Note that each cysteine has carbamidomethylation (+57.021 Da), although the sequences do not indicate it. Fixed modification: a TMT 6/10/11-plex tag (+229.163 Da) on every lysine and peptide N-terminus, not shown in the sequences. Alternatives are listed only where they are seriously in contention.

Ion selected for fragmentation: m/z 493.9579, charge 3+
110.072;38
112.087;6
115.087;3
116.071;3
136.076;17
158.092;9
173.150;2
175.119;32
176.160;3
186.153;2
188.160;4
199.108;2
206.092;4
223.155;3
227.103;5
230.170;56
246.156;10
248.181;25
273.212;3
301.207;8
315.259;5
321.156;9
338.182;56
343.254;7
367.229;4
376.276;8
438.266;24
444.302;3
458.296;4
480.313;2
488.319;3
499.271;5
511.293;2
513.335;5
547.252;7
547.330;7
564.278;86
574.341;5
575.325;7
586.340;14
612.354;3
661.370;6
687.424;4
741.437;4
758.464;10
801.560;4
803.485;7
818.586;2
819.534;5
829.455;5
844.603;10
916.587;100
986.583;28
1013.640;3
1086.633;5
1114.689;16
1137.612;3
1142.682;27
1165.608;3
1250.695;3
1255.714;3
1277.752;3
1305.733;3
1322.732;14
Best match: LTKDPEYR
Confidence: very strong
Mods: only the fixed ones; Formula: C61[13C]8H112N14[15N]2O19; Explained intensity: 60%; Bonds covered: 7 of 7; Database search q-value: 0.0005; Order taken from the database: none
Peak identities: 175.119: y1, 338.182: y2, 564.278: y4, 1137.612: y7, 343.254: b1, 444.302: b2, 801.560: b3, 916.587: b4, 1013.640: b5, 1142.682: b6, 158.092: y1-NH3, 321.156: y2-NH3, 547.252: y4-NH3, 315.259: a1, 1114.689: a6, 199.108: int PE-CO, 227.103: int PE, 574.341: int TKD, 112.087: imm(R-NH3), 136.076: imm(Y), 230.170: whole tag

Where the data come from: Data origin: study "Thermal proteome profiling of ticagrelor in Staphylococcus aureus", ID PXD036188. The material is from Staphylococcus aureus. Experimental condition: tmt mix: ticagrelor doses and temperatures (2D thermal proteome profiling). The protein sample was treated with trypsin for digestion. The mass spectrometer was Q Exactive.